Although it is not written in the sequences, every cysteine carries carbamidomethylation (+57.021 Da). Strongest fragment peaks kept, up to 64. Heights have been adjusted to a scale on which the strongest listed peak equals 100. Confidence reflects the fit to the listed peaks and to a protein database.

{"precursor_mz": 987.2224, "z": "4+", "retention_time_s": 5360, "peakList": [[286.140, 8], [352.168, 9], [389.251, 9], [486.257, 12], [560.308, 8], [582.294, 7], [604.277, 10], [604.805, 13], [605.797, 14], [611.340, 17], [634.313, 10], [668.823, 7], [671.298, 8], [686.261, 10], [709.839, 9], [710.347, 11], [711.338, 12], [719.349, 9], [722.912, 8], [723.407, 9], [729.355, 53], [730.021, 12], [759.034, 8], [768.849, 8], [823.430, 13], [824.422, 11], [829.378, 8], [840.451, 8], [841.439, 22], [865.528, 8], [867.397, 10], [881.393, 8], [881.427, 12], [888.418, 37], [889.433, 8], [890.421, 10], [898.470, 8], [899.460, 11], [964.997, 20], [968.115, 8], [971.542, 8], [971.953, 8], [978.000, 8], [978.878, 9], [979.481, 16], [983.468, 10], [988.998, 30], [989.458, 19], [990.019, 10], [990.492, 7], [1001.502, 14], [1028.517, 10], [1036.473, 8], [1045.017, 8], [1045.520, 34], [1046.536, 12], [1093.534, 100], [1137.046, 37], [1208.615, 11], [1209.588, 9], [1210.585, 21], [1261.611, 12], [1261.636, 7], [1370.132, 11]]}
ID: no reliable match

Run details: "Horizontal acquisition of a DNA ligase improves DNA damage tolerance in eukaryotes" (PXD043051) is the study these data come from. The sample under study is from Adineta vaga. Experimental condition: material: whole animal soluble protein extract. The proteins were cleaved with trypsin. Source instrument: timsTOF Pro.